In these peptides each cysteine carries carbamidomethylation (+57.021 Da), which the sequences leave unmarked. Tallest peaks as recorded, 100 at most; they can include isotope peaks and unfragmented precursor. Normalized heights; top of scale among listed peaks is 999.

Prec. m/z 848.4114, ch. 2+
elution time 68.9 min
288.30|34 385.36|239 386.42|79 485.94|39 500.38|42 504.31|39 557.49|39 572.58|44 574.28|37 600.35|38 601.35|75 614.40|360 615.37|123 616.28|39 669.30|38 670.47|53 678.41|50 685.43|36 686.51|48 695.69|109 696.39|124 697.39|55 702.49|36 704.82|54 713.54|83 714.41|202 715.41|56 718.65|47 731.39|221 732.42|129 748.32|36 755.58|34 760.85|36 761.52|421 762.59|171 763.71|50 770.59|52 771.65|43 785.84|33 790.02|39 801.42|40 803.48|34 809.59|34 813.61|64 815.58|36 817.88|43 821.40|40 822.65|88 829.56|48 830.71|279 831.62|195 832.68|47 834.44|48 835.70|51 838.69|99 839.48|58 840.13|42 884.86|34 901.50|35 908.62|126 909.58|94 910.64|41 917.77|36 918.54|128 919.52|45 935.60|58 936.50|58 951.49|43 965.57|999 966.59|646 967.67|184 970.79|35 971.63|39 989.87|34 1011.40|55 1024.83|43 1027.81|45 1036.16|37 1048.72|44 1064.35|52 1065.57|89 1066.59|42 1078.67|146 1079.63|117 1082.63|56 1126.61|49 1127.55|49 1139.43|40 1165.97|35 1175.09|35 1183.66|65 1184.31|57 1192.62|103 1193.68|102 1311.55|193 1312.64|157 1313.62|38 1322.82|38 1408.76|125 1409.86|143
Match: WTSENIGFFGGDPLR (99%)
Error: +1.8 ppm | Intensity explained: 58% | Cleavages seen: 10 of 14 | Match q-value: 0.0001 | Protein: Neuroligin-1 (Nlgn1, Q99K10) | Protein positions: 260-274 | Neutral mass: 1694.808 Da | Stretches of unproven order: W1-T2, S3-E4, P13-R15
Fragment assignments: 385.36 is y3; 386.42 is y3 M+1; 500.38 is y4; 504.31 is b4; 557.49 is y5; 600.35 is b5-18; 601.35 is b5-17; 614.40 is y6; 615.37 is y6 M+1; 713.54 is b6-18; 714.41 is b6-17; 715.41 is b6-17 M+1; 731.39 is b6; 732.42 is b6 M+1; 761.52 is y7; 762.59 is y7 M+1; 908.62 is y8; 909.58 is y8 M+1; 918.54 is b8-17; 919.52 is b8-17 M+1; 935.60 is b8; 965.57 is y9; 966.59 is y9 M+1; 1065.57 is b9-17; 1066.59 is b9-17 M+1; 1078.67 is y10; 1079.63 is y10 M+1; 1082.63 is b9; 1192.62 is y11; 1311.55 is b12; 1312.64 is b12 M+1; 1408.76 is y13

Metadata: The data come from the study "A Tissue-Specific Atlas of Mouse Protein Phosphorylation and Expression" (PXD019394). The sample material stems from Mus musculus. The sample: run type: fraction series; material: brain; extract: whole proteome, in-gel tryptic digest; fraction: 5. Digest: trypsin. Data were collected with CID fragmentation on LTQ Orbitrap. Fragment m/z values are accurate only to about 0.5.